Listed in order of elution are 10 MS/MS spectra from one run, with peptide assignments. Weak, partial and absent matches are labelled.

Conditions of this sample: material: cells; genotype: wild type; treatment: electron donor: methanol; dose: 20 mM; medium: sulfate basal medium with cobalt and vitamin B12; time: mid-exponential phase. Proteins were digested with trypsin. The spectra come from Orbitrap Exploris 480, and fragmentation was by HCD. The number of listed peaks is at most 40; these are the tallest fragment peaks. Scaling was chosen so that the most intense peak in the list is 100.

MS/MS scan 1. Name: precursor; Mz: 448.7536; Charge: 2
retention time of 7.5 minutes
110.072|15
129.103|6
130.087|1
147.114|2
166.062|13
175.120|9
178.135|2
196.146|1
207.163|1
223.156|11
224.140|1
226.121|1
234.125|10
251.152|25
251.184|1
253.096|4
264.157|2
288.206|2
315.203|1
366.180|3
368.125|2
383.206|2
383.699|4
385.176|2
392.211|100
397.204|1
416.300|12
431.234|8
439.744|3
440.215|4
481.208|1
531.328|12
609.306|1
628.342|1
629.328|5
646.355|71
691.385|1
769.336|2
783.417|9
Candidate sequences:
1. LHDDKLR (confidence 0.99)
Ions assigned:
immonium H: 110.072
y1: 175.120
a2: 223.156
b2: 251.152
internal-HD: 253.096
y2: 288.206
b3: 366.180
internal-HDD: 368.125
y6-18^2: 383.206
y6-17^2: 383.699
y6^2: 392.211
y3: 416.300
precursor-18^2: 439.744
b4: 481.208
y4: 531.328
b5: 609.306
y5-18: 628.342
y5-17: 629.328
y5: 646.355
y6: 783.417

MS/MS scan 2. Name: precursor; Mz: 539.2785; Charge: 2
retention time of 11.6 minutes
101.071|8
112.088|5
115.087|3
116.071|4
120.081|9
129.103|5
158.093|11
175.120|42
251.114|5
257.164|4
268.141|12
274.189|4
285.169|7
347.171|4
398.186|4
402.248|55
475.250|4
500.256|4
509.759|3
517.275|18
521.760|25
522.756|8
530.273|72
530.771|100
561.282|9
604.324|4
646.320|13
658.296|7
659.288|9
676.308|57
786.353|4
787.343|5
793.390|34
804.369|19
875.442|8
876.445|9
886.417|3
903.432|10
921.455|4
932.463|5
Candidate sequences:
1. QRFEDQVR (confidence 0.99)
Ions assigned:
a1: 101.071
immonium R-17: 112.088
immonium F: 120.081
y1-17: 158.093
y1: 175.120
y2-17: 257.164
b2-17: 268.141
y2: 274.189
b2: 285.169
y3: 402.248
y7^2: 475.250
y4: 517.275
precursor-18^2: 530.273
precursor-17^2: 530.771
b4: 561.282
y5: 646.320
b5-18: 658.296
b5-17: 659.288
b5: 676.308
b6-18: 786.353
b6-17: 787.343
y6: 793.390
b6: 804.369
a7: 875.442
a7+i: 876.445
b7-17: 886.417
b7: 903.432
y7-17: 932.463

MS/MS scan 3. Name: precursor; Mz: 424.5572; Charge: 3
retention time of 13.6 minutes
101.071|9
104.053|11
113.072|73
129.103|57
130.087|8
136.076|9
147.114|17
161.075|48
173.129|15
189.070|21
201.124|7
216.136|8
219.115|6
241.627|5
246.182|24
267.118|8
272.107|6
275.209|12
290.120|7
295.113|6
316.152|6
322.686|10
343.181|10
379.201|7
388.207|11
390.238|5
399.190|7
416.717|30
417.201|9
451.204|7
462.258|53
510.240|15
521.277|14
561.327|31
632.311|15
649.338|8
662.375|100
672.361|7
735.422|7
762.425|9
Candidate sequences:
1. SKYMIQMDKK (confidence 0.99)
Ions assigned:
immonium Q: 101.071
immonium M: 104.053
y1-18: 129.103
y1-17: 130.087
immonium Y: 136.076
y1: 147.114
b2: 216.136
y2: 275.209
b3: 379.201
y3: 390.238
b4: 510.240
y4: 521.277
y5-17: 632.311
y5: 649.338
y6: 762.425

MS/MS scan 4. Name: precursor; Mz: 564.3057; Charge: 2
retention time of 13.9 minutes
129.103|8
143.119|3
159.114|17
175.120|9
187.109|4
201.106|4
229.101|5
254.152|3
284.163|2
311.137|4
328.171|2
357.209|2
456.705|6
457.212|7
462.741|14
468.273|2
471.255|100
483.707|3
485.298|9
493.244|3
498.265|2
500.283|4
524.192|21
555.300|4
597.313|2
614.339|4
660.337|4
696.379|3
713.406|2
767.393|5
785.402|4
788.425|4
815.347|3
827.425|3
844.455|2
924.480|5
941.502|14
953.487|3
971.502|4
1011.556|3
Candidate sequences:
1. SVPMVEGPRR (confidence 0.99)
Ions assigned:
a2: 159.114
y1: 175.120
b2: 187.109
internal-PM-28: 201.106
internal-PM: 229.101
b3: 284.163
internal-VPM: 328.171
y6^2: 357.209
internal-PMVE: 457.212
y8-17^2: 462.741
y4-17: 468.273
y8^2: 471.255
y4: 485.298
precursor-18^2: 555.300
y5-17: 597.313
y5: 614.339
y6-17: 696.379
y6: 713.406
y7-17: 827.425
y7: 844.455
y8-17: 924.480
y8: 941.502
b9: 953.487

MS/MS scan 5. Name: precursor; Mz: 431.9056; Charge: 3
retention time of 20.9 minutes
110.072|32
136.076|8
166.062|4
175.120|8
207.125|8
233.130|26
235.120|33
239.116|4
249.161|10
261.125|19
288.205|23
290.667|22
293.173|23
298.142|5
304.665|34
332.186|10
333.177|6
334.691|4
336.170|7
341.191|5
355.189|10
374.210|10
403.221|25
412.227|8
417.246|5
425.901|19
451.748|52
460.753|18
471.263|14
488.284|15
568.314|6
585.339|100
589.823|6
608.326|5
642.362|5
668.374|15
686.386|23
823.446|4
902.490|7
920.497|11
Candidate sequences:
1. PYIPHTPAEIR (confidence 0.99)
Ions assigned:
immonium H: 110.072
immonium Y: 136.076
y1: 175.120
internal-PH-28: 207.125
a2: 233.130
internal-PH: 235.120
internal-HT: 239.116
b2: 261.125
y2: 288.205
y5^2: 293.173
internal-PAE: 298.142
b5^2: 304.665
y6-18^2: 334.691
internal-PHT: 336.170
b6^2: 355.189
b3: 374.210
y7-18^2: 403.221
y7^2: 412.227
y3: 417.246
precursor-18^3: 425.901
y8-18^2: 451.748
y8^2: 460.753
b4: 471.263
y4: 488.284
y5-17: 568.314
y5: 585.339
y10-18^2: 589.823
b5: 608.326
y6-18: 668.374
y6: 686.386
y7: 823.446
y8-18: 902.490
y8: 920.497

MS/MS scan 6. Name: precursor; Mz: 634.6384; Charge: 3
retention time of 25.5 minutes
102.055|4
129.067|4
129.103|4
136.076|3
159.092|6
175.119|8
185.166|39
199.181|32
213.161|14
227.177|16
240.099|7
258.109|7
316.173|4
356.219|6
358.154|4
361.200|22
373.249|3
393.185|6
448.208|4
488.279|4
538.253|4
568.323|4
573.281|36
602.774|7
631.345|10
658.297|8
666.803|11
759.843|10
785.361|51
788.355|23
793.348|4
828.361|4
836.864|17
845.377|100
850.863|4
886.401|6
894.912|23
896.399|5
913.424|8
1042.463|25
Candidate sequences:
1. IVNGWQEEEADNWRR (confidence 0.99)
Ions assigned:
immonium E: 102.055
immonium W: 159.092
y1: 175.119
a2: 185.166
b2: 213.161
internal-QE-18: 240.099
internal-QE: 258.109
y4^2: 316.173
internal-NGW: 358.154
y8^2: 538.253
y9^2: 602.774
y4: 631.345
y10^2: 666.803
y11^2: 759.843
y12^2: 788.355
y13-17^2: 836.864
y13^2: 845.377
y14-17^2: 886.401
y14^2: 894.912
Probably co-isolated: LIEQPDPDWR, 2+, precursor 634.82. Ions: b2 227.177, b3 356.219, y2 361.200, y4 573.281, y6 785.361, y7 913.424, y8 1042.463

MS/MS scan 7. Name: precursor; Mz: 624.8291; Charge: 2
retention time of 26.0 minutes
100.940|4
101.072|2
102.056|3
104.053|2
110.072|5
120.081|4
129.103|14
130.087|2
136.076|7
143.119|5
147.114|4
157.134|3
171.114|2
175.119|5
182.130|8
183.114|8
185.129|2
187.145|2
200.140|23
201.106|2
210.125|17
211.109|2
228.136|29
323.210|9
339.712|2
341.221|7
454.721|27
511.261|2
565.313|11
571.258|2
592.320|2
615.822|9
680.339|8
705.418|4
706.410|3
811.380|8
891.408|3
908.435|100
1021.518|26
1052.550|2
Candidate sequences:
1. QVIPMDQVYR (confidence 0.99)
Ions assigned:
a1: 101.072
immonium M: 104.053
immonium Y: 136.076
y1: 175.119
a2: 200.140
b2-18: 210.125
b2-17: 211.109
b2: 228.136
b3-18: 323.210
b3: 341.221
y7^2: 454.721
y8^2: 511.261
y4: 565.313
internal-PMDQV: 571.258
precursor-18^2: 615.822
y5: 680.339
y6: 811.380
y7-17: 891.408
y7: 908.435
y8: 1021.518

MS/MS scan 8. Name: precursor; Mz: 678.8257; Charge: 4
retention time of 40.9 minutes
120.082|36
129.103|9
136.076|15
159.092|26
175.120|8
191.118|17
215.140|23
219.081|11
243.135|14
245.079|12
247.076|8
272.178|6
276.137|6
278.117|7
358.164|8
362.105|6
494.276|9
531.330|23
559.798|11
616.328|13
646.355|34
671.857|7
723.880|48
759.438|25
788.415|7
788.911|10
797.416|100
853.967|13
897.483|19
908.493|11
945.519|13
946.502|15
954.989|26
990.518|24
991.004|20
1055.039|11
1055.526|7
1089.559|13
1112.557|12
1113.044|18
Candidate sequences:
1. IEDMDEADSIFSQLMGEKVENRR (confidence 0.99)
Ions assigned:
immonium F: 120.082
y1: 175.120
a2: 215.140
internal-DM-28: 219.081
b2: 243.135
internal-ED: 245.079
internal-DM: 247.076
b3: 358.164
internal-DMD: 362.105
y8^2: 494.276
y9^2: 559.798
y10^2: 616.328
y11-17^2: 671.857
y12^2: 723.880
y13-18^2: 788.415
y13-17^2: 788.911
y13^2: 797.416
y14^2: 853.967
y15^2: 897.483
y16^2: 954.989
y17^2: 990.518
y18^2: 1055.039
y19^2: 1112.557

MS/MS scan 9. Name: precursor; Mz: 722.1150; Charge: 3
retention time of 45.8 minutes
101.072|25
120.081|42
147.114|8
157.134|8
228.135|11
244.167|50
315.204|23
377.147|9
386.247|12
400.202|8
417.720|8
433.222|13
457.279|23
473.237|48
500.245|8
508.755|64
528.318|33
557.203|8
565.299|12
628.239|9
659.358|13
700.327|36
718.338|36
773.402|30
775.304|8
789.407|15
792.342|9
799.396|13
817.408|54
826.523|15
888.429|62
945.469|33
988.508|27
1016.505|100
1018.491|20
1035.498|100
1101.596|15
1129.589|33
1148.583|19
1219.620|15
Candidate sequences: unassigned
Part of the spectrum fits: EFRPGMVQAIFDNMAAAAPK, 3+, precursor 722.03. Ions: y1 147.114, y2 244.167, y3 315.204, b3 433.222, y5 457.279, y6 528.318, y7 659.358, b6 718.338, y8 773.402, b7 817.408, y9 888.429, b9 1016.505, y10 1035.498, b10 1129.589, y11 1148.583, y12 1219.620

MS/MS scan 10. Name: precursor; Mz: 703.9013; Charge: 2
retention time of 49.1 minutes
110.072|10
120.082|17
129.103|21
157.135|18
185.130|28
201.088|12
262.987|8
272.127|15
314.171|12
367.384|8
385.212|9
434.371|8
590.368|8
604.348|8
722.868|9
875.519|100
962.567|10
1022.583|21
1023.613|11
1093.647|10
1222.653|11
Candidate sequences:
1. LAEAFPFFVLPR (confidence 0.90)
Ions assigned:
immonium F: 120.082
a2: 157.135
b2: 185.130
internal-AE: 201.088
internal-AEA: 272.127
b3: 314.171
b4: 385.212
internal-PFFVL: 604.348
y7: 875.519
y8: 1022.583
y10: 1222.653